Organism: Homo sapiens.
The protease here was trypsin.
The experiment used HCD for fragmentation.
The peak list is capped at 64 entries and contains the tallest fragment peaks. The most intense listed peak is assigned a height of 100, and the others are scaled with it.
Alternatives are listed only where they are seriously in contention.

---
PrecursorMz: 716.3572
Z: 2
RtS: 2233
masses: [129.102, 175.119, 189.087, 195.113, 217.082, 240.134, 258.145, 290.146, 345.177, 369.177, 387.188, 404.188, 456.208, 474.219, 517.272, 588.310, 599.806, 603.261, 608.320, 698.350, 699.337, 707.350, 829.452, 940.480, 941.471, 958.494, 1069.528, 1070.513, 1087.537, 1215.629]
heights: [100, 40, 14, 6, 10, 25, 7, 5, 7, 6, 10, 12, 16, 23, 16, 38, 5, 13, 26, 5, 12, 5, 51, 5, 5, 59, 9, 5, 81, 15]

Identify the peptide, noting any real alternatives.
SEKEQ[+0.9840]LQALNDR
Chance of being right: 99%

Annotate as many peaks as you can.
y1 = 175.119 | a2 = 189.087 | b2 = 217.082 | int(EK-H2O) = 240.134 | int(EK) = 258.145 | y2 = 290.146 | b3 = 345.177 | int(EKE-H2O) = 369.177 | int(EKE) = 387.188 | y3 = 404.188 | b4-H2O = 456.208 | b4 = 474.219 | y4 = 517.272 | y5 = 588.310 | y10-NH3 2+ = 599.806 | b5 = 603.261 | y10 2+ = 608.320 | y6-H2O = 698.350 | y6-NH3 = 699.337 | prec-H2O 2+ = 707.350 | y7 = 829.452 | y8-H2O = 940.480 | y8-NH3 = 941.471 | y8 = 958.494 | y9-H2O = 1069.528 | y9-NH3 = 1070.513 | y9 = 1087.537 | y10 = 1215.629

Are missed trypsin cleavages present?
missed=1; after K3.